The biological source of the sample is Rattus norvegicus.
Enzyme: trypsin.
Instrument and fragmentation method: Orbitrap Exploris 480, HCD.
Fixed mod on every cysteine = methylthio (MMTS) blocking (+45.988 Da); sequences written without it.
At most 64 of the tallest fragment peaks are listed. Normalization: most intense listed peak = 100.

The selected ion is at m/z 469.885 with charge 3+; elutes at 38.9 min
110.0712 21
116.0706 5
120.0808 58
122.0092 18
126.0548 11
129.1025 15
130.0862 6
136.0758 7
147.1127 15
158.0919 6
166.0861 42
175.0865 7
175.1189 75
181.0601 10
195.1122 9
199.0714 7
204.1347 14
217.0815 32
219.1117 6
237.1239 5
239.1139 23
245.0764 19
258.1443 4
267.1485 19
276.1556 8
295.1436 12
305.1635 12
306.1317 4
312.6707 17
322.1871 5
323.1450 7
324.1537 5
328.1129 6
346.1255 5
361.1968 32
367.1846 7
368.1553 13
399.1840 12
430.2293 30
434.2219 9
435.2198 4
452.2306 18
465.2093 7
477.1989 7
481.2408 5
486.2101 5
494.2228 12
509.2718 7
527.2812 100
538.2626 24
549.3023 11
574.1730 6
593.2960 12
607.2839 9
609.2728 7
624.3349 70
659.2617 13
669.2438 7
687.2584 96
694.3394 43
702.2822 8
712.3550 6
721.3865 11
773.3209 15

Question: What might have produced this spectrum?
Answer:
- THEIGCPPPPEGK (0.99)

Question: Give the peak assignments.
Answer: 147.1127 is y1+, 204.1347 is y2+, 430.2293 is y4+, 527.2812 is y5+, 624.3349 is y6+, 312.6707 is y6++, 721.3865 is y7+, 361.1968 is y7++, 239.1139 is b2+, 368.1553 is b3+, 481.2408 is b4+, 538.2626 is b5+, 687.2584 is b6+, 129.1025 is y1-H2O+, 130.0862 is y1-NH3+, 509.2718 is y5-H2O+, 669.2438 is b6-H2O+, 659.2617 is a6+, 195.1122 is int. PP, 324.1537 is int. PPE, 110.0712 is immonium H

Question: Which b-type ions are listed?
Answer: b2, b3, b4, b5 and b6.